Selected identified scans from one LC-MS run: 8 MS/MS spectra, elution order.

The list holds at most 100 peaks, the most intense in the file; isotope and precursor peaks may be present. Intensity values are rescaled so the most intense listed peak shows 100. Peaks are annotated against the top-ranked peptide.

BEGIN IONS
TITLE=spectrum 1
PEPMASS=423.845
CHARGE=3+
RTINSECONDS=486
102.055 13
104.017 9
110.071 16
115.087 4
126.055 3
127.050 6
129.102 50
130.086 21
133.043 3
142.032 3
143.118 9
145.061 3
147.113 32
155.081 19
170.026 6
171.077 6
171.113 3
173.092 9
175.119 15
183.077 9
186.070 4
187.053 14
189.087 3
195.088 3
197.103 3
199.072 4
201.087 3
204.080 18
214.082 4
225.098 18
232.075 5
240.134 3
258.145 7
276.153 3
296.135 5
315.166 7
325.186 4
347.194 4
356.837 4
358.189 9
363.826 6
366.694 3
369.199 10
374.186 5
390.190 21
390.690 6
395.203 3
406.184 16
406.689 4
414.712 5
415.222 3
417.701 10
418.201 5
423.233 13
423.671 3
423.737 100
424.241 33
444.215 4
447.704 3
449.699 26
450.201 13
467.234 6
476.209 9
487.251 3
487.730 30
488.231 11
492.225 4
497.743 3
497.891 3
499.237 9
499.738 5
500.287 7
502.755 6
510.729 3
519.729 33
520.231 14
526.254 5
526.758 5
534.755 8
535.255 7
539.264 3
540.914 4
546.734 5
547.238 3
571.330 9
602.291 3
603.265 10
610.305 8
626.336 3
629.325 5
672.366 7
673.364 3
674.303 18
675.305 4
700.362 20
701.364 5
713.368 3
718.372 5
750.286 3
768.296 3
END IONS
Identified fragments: 147.113 = y1, 390.190 = y6++, 447.704 = y7++, 476.209 = y8++, 519.729 = y9++, 232.075 = b2, 129.102 = y1-H2O, 130.086 = y1-NH3, 358.189 = y6-CH4SO++, 444.215 = y8-CH4SO++, 487.730 = y9-CH4SO++, 510.729 = y9-H2O++, 204.080 = a2, 102.055 = E immonium, 390.690 = y6++ isotope, 488.231 = y9-CH4SO++ isotope, 520.231 = y9++ isotope
Rank 1: GC(pam)SGDEREM(ox)AK
Posterior probability: 99%
Calculated mass: 1268.5125 Da; Explained intensity: 30%; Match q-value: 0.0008; Measured neutral mass: 1268.513 Da; Order not shown by the fragments: G1-C2, E6-A10

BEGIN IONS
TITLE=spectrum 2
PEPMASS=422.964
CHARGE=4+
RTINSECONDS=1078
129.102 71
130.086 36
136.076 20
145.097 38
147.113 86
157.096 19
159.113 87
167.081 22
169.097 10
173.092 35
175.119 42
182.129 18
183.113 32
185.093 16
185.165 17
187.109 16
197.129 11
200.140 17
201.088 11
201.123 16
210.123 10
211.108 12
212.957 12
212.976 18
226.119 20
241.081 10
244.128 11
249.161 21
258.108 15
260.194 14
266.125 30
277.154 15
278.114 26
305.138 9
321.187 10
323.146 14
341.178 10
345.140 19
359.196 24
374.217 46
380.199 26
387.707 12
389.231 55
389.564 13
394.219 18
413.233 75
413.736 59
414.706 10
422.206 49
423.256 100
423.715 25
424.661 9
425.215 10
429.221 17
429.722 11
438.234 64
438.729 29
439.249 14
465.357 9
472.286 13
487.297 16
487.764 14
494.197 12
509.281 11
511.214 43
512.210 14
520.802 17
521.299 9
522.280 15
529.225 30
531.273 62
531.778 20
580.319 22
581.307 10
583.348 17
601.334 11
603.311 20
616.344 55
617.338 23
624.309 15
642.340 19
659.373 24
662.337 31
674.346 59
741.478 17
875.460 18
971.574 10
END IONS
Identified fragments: 147.113 = y1, 509.281 = y5, 580.319 = y6, 359.196 = y7++, 387.707 = y8++, 875.460 = y9, 438.234 = y9++, 487.764 = y10++, 531.273 = y11++, 258.108 = b2, 345.140 = b3, 529.225 = b5, 129.102 = y1-H2O, 130.086 = y1-NH3, 429.221 = y9-H2O++, 522.280 = y11-H2O++, 241.081 = b2-NH3, 511.214 = b5-H2O, 226.119 = APG internal, 266.125 = GHA internal, 429.722 = y9-H2O++ isotope, 531.778 = y11++ isotope
Rank 1: QESPSVSVTGHAAPGHK
Posterior probability: 99%
Calculated mass: 1687.8278 Da; Explained intensity: 30%; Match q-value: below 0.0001; Measured neutral mass: 1687.827 Da; Order not shown by the fragments: Q1-E2, P4-S5, A13-H16

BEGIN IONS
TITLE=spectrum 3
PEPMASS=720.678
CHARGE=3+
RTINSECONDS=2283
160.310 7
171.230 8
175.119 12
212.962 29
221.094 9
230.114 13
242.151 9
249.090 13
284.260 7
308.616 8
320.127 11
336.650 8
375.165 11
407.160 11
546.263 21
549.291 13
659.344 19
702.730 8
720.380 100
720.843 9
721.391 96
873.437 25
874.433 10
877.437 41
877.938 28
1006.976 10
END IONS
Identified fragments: 175.119 = y1, 546.263 = y4, 659.344 = y5, 873.437 = y7, 877.437 = y15++, 249.090 = b2, 320.127 = b3, 407.160 = b4, 221.094 = a2, 242.151 = QL internal, 874.433 = y7 isotope, 877.938 = y15++ isotope
Rank 1: M(ox)TASPPKDSDQLDVIQENR
Posterior probability: 90%
Calculated mass: 2159.0165 Da; Explained intensity: 39%; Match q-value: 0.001; Measured neutral mass: 2159.012 Da; Order not shown by the fragments: M1-T2, P5-L12, D13-V14, Q16-N18

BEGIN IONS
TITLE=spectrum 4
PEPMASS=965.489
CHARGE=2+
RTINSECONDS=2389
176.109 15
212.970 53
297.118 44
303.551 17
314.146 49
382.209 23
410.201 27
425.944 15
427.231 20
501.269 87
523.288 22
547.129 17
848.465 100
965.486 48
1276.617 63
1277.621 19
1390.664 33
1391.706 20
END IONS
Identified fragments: 501.269 = y4, 848.465 = y7, 1276.617 = y11, 1390.664 = y12, 314.146 = b3, 427.231 = b4, 297.118 = b3-NH3, 410.201 = b4-NH3, 523.288 = b5-NH3, 965.486 = precursor++, 1277.621 = y11 isotope
Rank 1: QGQIINPSEDPHLPQEK
Posterior probability: 90%
Calculated mass: 1928.9592 Da; Explained intensity: 76%; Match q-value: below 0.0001; Measured neutral mass: 1928.963 Da; Order not shown by the fragments: Q1-Q3, P7-D10, P11-L13, P14-K17

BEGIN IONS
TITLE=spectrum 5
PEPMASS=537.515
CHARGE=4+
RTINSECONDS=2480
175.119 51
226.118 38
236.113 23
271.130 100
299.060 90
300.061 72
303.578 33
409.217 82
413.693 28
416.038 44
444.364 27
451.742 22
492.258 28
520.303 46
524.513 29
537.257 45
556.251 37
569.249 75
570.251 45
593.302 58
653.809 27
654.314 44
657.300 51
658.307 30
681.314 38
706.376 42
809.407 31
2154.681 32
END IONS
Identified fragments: 175.119 = y1, 409.217 = y3, 556.251 = y4, 657.300 = y5, 569.249 = b6, 653.809 = b13++, 492.258 = y4-CH4SO, 593.302 = y5-CH4SO, 570.251 = b6 isotope, 658.307 = y5 isotope
Rank 1: GAGHM(ox)VPTDKPQAALTM(ox)FSR
Posterior probability: 90%
Calculated mass: 2146.0299 Da; Explained intensity: 38%; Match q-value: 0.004; Measured neutral mass: 2146.031 Da; Order not shown by the fragments: G1-V6, P7-A13, A14-L15, F18-S19

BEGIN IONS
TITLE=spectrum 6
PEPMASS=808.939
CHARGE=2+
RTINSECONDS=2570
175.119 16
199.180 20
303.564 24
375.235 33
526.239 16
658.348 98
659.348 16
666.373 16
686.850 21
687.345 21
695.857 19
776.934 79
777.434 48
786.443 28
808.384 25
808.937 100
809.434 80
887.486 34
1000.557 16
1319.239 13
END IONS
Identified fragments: 175.119 = y1, 375.235 = y3, 658.348 = y6, 786.443 = y7, 887.486 = y8, 1000.557 = y9, 695.857 = y12++, 686.850 = y12-H2O++, 199.180 = a2, 776.934 = precursor-CH4SO++, 808.937 = precursor++, 659.348 = y6 isotope, 777.434 = precursor-CH4SO++ isotope, 809.434 = precursor++ isotope
Rank 1: LLQM(ox)DLTKPADISR
Posterior probability: 90%
Calculated mass: 1615.8603 Da; Explained intensity: 84%; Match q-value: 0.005; Measured neutral mass: 1615.863 Da; Order not shown by the fragments: Q3-D5, P9-D11, I12-S13

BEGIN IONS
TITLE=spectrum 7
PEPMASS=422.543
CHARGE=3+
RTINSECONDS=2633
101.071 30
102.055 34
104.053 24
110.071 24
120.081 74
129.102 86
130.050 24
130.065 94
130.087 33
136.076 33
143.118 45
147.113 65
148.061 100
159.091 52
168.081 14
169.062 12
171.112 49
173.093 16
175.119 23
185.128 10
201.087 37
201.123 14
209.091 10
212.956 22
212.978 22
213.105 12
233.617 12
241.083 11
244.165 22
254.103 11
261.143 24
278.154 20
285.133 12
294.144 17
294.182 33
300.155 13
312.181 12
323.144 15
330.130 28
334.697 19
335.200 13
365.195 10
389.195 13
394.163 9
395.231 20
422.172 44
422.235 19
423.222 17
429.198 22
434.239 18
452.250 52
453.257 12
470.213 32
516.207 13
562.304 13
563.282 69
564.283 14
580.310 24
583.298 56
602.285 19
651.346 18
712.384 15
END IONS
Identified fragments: 147.113 = y1, 294.182 = y2, 395.231 = y3, 452.250 = y4, 580.310 = y5, 651.346 = y6, 171.112 = b2, 300.155 = b3, 429.198 = b4, 129.102 = y1-H2O, 130.087 = y1-NH3, 434.239 = y4-H2O, 562.304 = y5-H2O, 563.282 = y5-NH3, 143.118 = a2, 330.130 = AEE internal, 516.207 = AEEW internal, 101.071 = Q immonium, 102.055 = E immonium, 120.081 = F immonium, 159.091 = W immonium, 453.257 = y4 isotope, 564.283 = y5-NH3 isotope
Rank 1: VAEEWAQGTFK
Posterior probability: 99%
Calculated mass: 1264.6088 Da; Explained intensity: 47%; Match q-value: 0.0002; Measured neutral mass: 1264.607 Da; Order not shown by the fragments: V1-A2

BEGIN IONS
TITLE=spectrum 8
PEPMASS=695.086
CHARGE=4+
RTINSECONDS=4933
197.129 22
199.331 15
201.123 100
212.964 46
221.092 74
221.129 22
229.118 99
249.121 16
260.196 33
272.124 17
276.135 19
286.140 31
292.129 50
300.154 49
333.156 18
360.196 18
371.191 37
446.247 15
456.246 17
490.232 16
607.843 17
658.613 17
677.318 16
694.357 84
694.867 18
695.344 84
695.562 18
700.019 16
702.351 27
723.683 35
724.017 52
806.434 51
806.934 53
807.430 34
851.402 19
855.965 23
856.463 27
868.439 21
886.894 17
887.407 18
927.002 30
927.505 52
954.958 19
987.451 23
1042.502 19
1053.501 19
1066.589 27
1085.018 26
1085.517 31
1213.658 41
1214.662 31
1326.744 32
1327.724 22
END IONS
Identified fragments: 851.402 = y14++, 886.894 = y15++, 1085.018 = y19++, 723.683 = y19+++, 221.092 = b2, 292.129 = b3, 1213.658 = b12, 1326.744 = b13, 1042.502 = b19++, 677.318 = y6-NH3, 276.135 = GAF internal, 333.156 = GAFG internal, 724.017 = y19+++ isotope, 1085.517 = y19++ isotope, 1214.662 = b12 isotope
Rank 1: YGAFGLPVTVAHLQDETHM(ox)LFGSDR
Posterior probability: 90%
Calculated mass: 2776.3279 Da; Explained intensity: 28%; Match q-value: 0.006; Measured neutral mass: 2776.315 Da; Order not shown by the fragments: Y1-G2, F4-L6, P7-V10, Q14-M19, L20-R25

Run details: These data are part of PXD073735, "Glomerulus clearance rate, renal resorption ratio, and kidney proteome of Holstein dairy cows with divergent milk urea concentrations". Derived from Bos taurus. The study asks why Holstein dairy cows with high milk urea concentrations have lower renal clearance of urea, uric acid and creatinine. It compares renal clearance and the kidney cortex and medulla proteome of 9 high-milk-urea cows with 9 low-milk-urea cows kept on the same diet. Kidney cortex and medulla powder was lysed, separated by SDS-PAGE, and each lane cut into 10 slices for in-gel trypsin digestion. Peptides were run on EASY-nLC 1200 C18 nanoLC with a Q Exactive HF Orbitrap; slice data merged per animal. Experimental condition: strain: German Holstein; material: kidney cortex and medulla; medium: total mixed ration, 15% crude protein. For digestion, trypsin was used. The instrument in this experiment was Q Exactive HF.